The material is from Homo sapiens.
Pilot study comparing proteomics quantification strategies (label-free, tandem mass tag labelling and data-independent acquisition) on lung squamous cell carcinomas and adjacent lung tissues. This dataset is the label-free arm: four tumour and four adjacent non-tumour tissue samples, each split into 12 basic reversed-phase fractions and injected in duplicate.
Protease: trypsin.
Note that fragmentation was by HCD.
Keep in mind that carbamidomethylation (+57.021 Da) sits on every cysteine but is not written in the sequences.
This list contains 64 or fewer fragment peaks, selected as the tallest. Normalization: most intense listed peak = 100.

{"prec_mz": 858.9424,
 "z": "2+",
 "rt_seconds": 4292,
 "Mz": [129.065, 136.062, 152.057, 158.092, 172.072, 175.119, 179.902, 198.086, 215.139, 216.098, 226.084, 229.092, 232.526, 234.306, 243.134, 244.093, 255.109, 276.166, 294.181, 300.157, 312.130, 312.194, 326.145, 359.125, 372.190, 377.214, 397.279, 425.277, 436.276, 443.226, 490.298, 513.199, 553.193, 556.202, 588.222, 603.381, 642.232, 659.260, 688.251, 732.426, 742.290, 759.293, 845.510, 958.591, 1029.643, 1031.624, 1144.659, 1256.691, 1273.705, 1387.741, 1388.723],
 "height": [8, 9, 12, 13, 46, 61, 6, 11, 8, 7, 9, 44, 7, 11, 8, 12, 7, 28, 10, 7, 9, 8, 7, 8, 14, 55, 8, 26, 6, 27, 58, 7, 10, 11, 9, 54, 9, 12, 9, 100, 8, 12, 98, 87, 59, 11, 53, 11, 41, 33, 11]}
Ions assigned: 175.119 -> y1 +R, 276.166 -> y2 +T, 377.214 -> y3 +T, 490.298 -> y4 +L, 603.381 -> y5 +I, 732.426 -> y6 +E, 845.510 -> y7 +I, 958.591 -> y8 +L, 1029.643 -> y9 +A, 1144.659 -> y10 +D, 1273.705 -> y11 +E, 1387.741 -> y12 +N, 172.072 -> b2 +[Carbamyl]-GA, 229.092 -> b3 +G, 688.251 -> b7, 759.293 -> b8 +A, 158.092 -> y1-NH3, 312.130 -> b4-H2O, 556.202 -> b6-NH3, 129.065 -> int. AG, 198.086 -> int. TN-H2O, 215.139 -> int. LT, 216.098 -> int. TN, 226.084 -> int. NE-H2O, 243.134 -> int. IE, 244.093 -> int. NE, 300.157 -> int. DAL
Top hit: [Carbamyl]-GAGTNEDALIEILTTR
How sure: 0.99
Mods: carbamylation on the N-terminus
Calculated mass: 1715.8690 Da
Precursor mass error: +0.7 ppm
Share of listed intensity explained: 79%
Bond coverage: 14 of 15
Organism: Homo sapiens
Measured neutral mass: 1715.870 Da
Residues whose order the peaks leave open: G1-A2